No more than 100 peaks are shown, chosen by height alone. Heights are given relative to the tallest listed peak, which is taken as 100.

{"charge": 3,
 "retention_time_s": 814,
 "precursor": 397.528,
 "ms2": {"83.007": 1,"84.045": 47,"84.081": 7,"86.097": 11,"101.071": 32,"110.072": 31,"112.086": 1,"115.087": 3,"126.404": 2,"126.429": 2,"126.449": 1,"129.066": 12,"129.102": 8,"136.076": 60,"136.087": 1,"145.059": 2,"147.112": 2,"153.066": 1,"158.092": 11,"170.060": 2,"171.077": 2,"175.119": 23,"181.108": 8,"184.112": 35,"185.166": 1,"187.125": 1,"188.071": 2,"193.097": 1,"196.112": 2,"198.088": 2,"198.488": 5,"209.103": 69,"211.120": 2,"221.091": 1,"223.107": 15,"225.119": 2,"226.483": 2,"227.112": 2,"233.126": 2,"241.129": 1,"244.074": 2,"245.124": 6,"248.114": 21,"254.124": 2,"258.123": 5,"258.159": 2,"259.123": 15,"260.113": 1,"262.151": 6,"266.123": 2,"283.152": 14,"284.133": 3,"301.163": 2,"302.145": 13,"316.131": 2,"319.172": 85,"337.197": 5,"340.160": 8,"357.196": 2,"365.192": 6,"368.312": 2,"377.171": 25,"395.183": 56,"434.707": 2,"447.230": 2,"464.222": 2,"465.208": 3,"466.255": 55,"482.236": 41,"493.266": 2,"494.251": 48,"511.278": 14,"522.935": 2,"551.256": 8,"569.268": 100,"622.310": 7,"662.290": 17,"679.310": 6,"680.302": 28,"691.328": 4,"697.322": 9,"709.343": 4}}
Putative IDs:
1. HAWVQSYGSR	near certain
Mods: none
Molecular formula: C53H75N17O15
Share of listed intensity explained: 76%
Cleavages seen: 8 of 9
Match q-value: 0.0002
From protein: 5-methyltetrahydropteroyltriglutamate--homocysteine S-methyltransferase (SMACR_05345, A0A8S8ZWH3)
Position in protein: 516-525
Observed mass: 1189.562 Da
Order taken from the database: H1-A2
Fragment assignments:
84.045 → immonium Q-NH3
101.071 → immonium Q
110.072 → immonium H
112.086 → immonium R-NH3
136.076 → immonium Y
145.059 → int(GS)
158.092 → y1-NH3
175.119 → y1
181.108 → a2
193.097 → int(YG-CO)
209.103 → b2
221.091 → int(YG)
245.124 → y2-NH3
258.123 → int(AW)
262.151 → y2
301.163 → y3-H2O
302.145 → y3-NH3
319.172 → y3
340.160 → y6-H2O²⁺
377.171 → b3-H2O
395.183 → b3
464.222 → y4-H2O
466.255 → a4
482.236 → y4
494.251 → b4
551.256 → y5-H2O
569.268 → y5
622.310 → b5
679.310 → y6-H2O
680.302 → y6-NH3
691.328 → b6-H2O
697.322 → y6
709.343 → b6

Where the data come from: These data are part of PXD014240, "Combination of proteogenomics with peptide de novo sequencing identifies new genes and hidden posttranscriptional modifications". Species sampled: Sordaria macrospora. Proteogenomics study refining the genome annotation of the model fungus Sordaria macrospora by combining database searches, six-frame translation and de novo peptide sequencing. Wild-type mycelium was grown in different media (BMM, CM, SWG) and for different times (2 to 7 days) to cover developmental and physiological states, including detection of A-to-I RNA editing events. Sample details: strain: R19027 (wild type); genotype: wild type; genome: PRJNA391581; material: mycelium; time: 7 days; medium: BMM liquid medium; method: trypsin digestion, pH 8. Proteins were subjected to digestion with trypsin.